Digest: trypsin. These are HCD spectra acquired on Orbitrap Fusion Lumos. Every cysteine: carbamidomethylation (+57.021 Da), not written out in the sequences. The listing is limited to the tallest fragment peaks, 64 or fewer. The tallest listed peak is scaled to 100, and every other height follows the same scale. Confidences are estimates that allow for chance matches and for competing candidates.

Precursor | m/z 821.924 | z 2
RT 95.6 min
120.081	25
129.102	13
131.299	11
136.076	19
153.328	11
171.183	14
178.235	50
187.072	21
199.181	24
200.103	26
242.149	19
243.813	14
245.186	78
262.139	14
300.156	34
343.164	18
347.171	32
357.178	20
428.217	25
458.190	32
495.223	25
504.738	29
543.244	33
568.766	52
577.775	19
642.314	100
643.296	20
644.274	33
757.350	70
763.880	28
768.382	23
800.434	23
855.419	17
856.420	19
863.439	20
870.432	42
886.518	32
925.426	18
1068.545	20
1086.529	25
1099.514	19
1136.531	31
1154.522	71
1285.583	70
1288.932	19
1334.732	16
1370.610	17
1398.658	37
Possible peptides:
1. DALQDVDPATQMLLL	99%
PTMs: none
Formula: C71H119N17O25S
Theoretical neutral mass: 1641.8284 Da
Explained intensity: 48%
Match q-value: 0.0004
Termini: one end was not made by the enzyme
Identified fragments: b2 = 187.07, y2 = 245.19, b3 = 300.16, int(QDV) = 343.16, int(LQD) = 357.18, b4 = 428.22, int(QDVD) = 458.19, b5 = 543.24, b6 = 642.31, b7 = 757.35, y8 = 886.52, b9 = 925.43, b11-H2O = 1136.53, b11 = 1154.52, b12 = 1285.58, b13 = 1398.66